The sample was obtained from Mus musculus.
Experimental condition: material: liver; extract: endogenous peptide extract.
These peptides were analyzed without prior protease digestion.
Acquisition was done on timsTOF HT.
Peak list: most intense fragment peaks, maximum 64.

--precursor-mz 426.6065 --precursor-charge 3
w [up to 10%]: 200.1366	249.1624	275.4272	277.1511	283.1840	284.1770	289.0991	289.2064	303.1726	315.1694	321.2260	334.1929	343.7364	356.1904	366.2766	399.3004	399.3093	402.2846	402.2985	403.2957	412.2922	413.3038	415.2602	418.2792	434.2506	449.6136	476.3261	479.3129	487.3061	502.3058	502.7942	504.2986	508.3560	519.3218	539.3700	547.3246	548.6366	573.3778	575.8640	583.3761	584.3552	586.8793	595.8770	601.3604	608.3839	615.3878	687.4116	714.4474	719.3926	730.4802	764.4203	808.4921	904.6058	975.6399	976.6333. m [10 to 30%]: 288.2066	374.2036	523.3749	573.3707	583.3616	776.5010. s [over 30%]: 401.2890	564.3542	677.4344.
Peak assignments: 288.2066: y2; 401.2890: y3; 564.3542: y4; 677.4344: y5; 776.5010: y6; 904.6058: y7; 975.6399: y8; 595.8770: y10++; 374.2036: b4; 502.3058: b5; 601.3604: b6; 714.4474: b7; 547.3246: y4-NH3; 586.8793: y10-H2O++; 356.1904: b4-H2O; 583.3616: b6-H2O; 573.3707: a6; 412.2922: AKVI internal
Best match: SSKAKVIYLIR (99%)
Mass error: +8.6 ppm
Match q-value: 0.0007
Order taken from the database: S2-K3, I10-R11